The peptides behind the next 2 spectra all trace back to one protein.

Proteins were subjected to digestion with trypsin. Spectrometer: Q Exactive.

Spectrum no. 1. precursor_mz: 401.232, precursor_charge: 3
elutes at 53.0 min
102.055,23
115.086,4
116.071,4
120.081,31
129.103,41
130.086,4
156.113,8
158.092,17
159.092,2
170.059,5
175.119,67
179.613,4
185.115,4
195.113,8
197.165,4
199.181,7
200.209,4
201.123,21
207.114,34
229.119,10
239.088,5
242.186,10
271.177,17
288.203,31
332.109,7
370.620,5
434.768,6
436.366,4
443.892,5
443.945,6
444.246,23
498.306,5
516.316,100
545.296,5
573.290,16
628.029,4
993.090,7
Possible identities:
1) KLSDELDLLR: 99%
Fragment annotation: 102.055 (imm E) | 158.092 (y1-NH3) | 175.119 (y1) | 201.123 (internal-LS) | 229.119 (internal-LD) | 242.186 (b2) | 271.177 (y2-NH3) | 288.203 (y2) | 332.109 (internal-SDE) | 444.246 (b4) | 498.306 (y4-H2O) | 516.316 (y4) | 545.296 (a5) | 573.290 (b5)

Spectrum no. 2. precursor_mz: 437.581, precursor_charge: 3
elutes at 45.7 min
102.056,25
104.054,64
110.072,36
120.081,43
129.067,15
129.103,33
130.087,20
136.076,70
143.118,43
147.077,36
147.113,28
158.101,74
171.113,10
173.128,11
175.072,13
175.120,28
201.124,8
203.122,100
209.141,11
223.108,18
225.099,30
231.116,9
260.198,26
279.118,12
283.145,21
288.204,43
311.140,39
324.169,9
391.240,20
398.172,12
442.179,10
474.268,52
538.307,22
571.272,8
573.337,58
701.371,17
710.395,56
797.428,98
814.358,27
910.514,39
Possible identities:
1) MVGIISHVGELR: 99%
Fragment annotation: 102.056 (imm E) | 104.054 (imm M) | 110.072 (imm H) | 143.118 (internal-GI-CO) | 171.113 (internal-GI) | 173.128 (internal-IS-CO) | 175.120 (y1) | 201.124 (internal-IS) | 203.122 (a2) | 225.099 (internal-SH) | 231.116 (b2) | 288.204 (y2) | 324.169 (internal-SHV) | 474.268 (y4) | 573.337 (y5) | 710.395 (y6) | 797.428 (y7) | 910.514 (y8)

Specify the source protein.
Nuclease SbcCD subunit C (sbcC, A0AAE6M7S3, Treponema phagedenis).

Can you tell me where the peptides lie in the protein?
KLSDELDLLR (224-233), MVGIISHVGELR (997-1008).

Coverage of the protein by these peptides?
The coverage comes to 22 of 1029 residues, or 2%.